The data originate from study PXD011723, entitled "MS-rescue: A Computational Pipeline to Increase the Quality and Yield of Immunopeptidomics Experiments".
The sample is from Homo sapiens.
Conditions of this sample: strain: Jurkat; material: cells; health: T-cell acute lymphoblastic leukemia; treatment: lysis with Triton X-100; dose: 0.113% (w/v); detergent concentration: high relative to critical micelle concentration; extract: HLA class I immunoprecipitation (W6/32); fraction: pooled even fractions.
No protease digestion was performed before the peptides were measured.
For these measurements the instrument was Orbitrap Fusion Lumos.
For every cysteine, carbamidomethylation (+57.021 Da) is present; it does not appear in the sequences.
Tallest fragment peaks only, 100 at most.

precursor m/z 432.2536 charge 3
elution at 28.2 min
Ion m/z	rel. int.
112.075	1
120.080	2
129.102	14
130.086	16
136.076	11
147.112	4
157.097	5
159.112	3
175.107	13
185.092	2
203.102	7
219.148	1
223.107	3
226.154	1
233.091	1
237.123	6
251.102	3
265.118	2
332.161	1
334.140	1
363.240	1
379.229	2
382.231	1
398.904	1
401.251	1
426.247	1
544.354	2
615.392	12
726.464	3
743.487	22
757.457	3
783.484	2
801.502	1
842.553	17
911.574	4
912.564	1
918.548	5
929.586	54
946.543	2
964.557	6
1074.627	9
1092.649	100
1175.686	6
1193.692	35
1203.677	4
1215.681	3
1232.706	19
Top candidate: TTYSVKARQLK [firm]
Mods: none
Backbone bonds with an ion: 8 of 10
Protein: Serine/threonine-protein kinase Nek4 (NEK4, P51957)
Residues: 823-833
Peaks accounted for: 147.112 [y1 +K] | 544.354 [y4 +RQL] | 615.392 [y5 +A] | 743.487 [y6 +K] | 842.553 [y7 +V] | 929.586 [y8 +S] | 1092.649 [y9 +Y] | 1193.692 [y10 +T] | 203.102 [b2 +TT] | 129.102 [y1-H2O] | 130.086 [y1-NH3] | 726.464 [y6-NH3] | 911.574 [y8-H2O] | 912.564 [y8-NH3] | 1175.686 [y10-H2O] | 185.092 [b2-H2O] | 175.107 [a2] | 426.247 [precursor-H2O^3] | 223.107 [int. YS-CO] | 233.091 [int. YS-H2O] | 237.123 [int. TY-CO] | 251.102 [int. YS] | 265.118 [int. TY] | 136.076 [immonium Y]